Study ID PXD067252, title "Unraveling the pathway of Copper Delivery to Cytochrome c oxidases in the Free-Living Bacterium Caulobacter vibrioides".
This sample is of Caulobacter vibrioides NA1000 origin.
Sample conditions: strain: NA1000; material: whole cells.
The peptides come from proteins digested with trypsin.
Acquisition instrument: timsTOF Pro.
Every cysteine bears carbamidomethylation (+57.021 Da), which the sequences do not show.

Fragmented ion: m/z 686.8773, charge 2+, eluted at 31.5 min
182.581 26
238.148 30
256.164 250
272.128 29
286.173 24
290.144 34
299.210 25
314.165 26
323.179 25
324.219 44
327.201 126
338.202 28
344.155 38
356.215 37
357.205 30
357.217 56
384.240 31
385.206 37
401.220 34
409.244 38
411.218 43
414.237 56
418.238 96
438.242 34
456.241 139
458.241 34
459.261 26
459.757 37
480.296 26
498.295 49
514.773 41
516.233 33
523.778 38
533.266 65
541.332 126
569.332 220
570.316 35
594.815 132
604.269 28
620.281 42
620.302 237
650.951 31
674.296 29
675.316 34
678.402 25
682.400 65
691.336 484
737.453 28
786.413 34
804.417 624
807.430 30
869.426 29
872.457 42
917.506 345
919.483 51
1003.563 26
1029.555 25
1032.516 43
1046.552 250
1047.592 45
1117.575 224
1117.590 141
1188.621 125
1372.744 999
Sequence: ALAAELLASDKDR
Conf.: 99%
Modifications: none | Precursor error: +3.1 ppm | Explained intensity: 77% | Protein: Para-aminobenzoate synthetase component I (CCNA_03048, A0A0H3CAL9)
Peak labels: b3 256.16 | y2 290.14 | a4 299.21 | b4 327.20 | internal-ELL 356.22 | internal-LAAE 385.21 | y3-17 401.22 | y3 418.24 | b5-18 438.24 | b5 456.24 | y8^2 459.26 | y9-18^2 514.77 | y4-17 516.23 | y9^2 523.78 | y4 533.27 | a6 541.33 | b6 569.33 | y11^2 594.82 | y5 620.30 | b7 682.40 | y6 691.34 | y7-18 786.41 | y7 804.42 | y8 917.51 | y9 1046.55 | y10 1117.59 | y11 1188.62 | precursor 1372.74